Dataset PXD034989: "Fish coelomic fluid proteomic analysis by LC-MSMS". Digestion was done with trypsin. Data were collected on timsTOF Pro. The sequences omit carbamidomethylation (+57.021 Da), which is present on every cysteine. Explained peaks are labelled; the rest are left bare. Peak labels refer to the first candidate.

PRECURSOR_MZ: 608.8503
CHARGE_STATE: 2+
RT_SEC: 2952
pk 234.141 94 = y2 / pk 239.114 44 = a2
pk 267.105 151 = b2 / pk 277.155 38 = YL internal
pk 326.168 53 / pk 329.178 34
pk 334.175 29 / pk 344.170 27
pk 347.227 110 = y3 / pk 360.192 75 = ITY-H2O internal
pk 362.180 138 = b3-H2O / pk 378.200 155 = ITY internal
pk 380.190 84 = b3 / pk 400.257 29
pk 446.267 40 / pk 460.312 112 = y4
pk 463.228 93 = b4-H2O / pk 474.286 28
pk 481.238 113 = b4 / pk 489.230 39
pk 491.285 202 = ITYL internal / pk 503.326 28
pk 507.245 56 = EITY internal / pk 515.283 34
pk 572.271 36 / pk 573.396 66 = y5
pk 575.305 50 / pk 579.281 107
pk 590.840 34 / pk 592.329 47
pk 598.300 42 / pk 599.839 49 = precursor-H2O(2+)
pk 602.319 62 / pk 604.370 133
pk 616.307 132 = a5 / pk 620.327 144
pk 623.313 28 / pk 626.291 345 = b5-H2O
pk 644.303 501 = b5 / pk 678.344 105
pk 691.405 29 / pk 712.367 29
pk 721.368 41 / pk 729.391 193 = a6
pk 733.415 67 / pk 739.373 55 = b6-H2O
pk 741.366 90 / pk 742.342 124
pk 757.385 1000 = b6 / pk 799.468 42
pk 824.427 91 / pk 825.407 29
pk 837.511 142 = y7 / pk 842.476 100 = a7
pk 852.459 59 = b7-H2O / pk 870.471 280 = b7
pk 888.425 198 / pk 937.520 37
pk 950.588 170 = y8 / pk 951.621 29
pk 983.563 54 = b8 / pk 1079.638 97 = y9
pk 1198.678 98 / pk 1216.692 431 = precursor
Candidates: {"HEITYLILSK": 0.99}
Modifications: none | Elemental formula: C57H93N13O16 | Monoisotopic mass: 1215.6863 Da | Bonds covered: 8 of 9 | Precursor neutral mass: 1215.686 Da | Order taken from the database: S9-K10